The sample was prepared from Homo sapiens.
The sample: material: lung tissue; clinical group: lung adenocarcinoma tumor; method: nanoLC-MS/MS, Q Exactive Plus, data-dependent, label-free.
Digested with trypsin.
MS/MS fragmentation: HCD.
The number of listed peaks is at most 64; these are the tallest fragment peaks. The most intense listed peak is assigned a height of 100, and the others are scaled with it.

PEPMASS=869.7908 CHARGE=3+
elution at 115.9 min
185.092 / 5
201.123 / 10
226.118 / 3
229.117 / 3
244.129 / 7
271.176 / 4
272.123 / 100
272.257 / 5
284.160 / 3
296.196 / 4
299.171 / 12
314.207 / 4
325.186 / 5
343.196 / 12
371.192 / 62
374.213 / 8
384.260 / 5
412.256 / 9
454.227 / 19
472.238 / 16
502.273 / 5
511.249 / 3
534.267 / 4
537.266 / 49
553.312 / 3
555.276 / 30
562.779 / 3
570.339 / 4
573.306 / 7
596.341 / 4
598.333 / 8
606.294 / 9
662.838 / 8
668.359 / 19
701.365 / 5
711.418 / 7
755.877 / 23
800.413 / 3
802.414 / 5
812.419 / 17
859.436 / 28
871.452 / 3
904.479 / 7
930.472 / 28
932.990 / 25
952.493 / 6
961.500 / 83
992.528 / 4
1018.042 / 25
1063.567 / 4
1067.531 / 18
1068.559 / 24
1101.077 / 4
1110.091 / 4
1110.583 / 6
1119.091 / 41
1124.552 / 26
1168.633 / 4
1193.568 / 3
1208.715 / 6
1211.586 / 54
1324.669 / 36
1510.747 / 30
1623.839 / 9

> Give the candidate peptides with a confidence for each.
[+43.0058]-DLVTTLGGALLWLSGHAGTQAQGAAR
Probability correct: 99%

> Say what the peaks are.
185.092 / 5 [unknown]
201.123 / 10 [int(VT)]
226.118 / 3 [unknown]
229.117 / 3 [unknown]
244.129 / 7 [a2]
271.176 / 4 [unknown]
272.123 / 100 [b2]
272.257 / 5 [unknown]
284.160 / 3 [unknown]
296.196 / 4 [int(LVT-H2O)]
299.171 / 12 [int(LGGA)]
314.207 / 4 [int(LVT)]
325.186 / 5 [unknown]
343.196 / 12 [a3]
371.192 / 62 [b3]
374.213 / 8 [y4]
384.260 / 5 [unknown]
412.256 / 9 [unknown]
454.227 / 19 [b4-H2O]
472.238 / 16 [b4]
502.273 / 5 [y5]
511.249 / 3 [unknown]
534.267 / 4 [y11 2+]
537.266 / 49 [unknown]
553.312 / 3 [unknown]
555.276 / 30 [b5-H2O]
562.779 / 3 [y12 2+]
570.339 / 4 [unknown]
573.306 / 7 [y6]
596.341 / 4 [unknown]
598.333 / 8 [unknown]
606.294 / 9 [y13 2+]
662.838 / 8 [y14 2+]
668.359 / 19 [b6-H2O]
701.365 / 5 [y7]
711.418 / 7 [unknown]
755.877 / 23 [y15 2+]
800.413 / 3 [b8]
802.414 / 5 [y8]
812.419 / 17 [y16 2+]
859.436 / 28 [y9]
871.452 / 3 [b9]
904.479 / 7 [y18 2+]
930.472 / 28 [y10]
932.990 / 25 [y19 2+]
952.493 / 6 [y20-H2O 2+]
961.500 / 83 [y20 2+]
992.528 / 4 [unknown]
1018.042 / 25 [unknown]
1063.567 / 4 [unknown]
1067.531 / 18 [y11]
1068.559 / 24 [y22 2+]
1101.077 / 4 [unknown]
1110.091 / 4 [y23-H2O 2+]
1110.583 / 6 [y23-NH3 2+]
1119.091 / 41 [y23 2+]
1124.552 / 26 [y12]
1168.633 / 4 [y24 2+]
1193.568 / 3 [y13-H2O]
1208.715 / 6 [unknown]
1211.586 / 54 [y13]
1324.669 / 36 [y14]
1510.747 / 30 [y15]
1623.839 / 9 [y16]